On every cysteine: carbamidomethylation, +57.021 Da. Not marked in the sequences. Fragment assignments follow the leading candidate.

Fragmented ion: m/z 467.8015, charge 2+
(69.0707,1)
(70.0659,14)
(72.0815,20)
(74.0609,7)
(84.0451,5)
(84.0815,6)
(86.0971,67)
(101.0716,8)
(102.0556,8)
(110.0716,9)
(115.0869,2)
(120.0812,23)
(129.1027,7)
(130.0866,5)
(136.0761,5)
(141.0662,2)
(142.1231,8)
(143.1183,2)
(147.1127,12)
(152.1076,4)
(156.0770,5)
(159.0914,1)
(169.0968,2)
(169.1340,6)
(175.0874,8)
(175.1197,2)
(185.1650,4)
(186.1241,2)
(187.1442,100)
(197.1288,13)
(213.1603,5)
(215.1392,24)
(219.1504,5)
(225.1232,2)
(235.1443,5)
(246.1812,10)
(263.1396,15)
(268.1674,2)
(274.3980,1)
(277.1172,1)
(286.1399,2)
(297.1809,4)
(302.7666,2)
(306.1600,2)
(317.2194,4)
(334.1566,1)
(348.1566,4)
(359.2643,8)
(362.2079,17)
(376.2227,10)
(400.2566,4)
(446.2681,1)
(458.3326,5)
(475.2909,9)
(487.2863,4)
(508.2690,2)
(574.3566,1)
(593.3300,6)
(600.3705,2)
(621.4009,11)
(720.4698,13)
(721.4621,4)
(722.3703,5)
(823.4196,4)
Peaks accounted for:
ion	m/z
y(1) +K	147.11
y(2) +V	246.18
y(3) +L	359.26
y(4) +V	458.33
y(5) +Y	621.40
y(6) +V	720.47
b(2) +TL	215.14
y(1)-H2O	129.10
y(1)-NH3	130.09
b(2)-H2O	197.13
a(1)	74.06
a(2)	187.14
internal-LV-CO	185.17
internal-LV	213.16
internal-VY-CO	235.14
internal-VY	263.14
internal-VYV	362.21
internal-LVY	376.22
internal-LVYV	475.29
V immonium	72.08
K-NH3 immonium	84.08
L/I immonium	86.10
Y immonium	136.08
Candidates: {"TLVYVLVK": "confident"}
Molecular formula: C46H79N9O11
Error: -1.6 ppm
Intensity explained: 68%
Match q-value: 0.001
Precursor neutral mass: 933.588 Da
Residues the ladder does not order: T1-L2

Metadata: Source organism: Drosophila melanogaster. Proteins were subjected to digestion with trypsin. MS2 spectra: HCD, acquired on Q Exactive HF.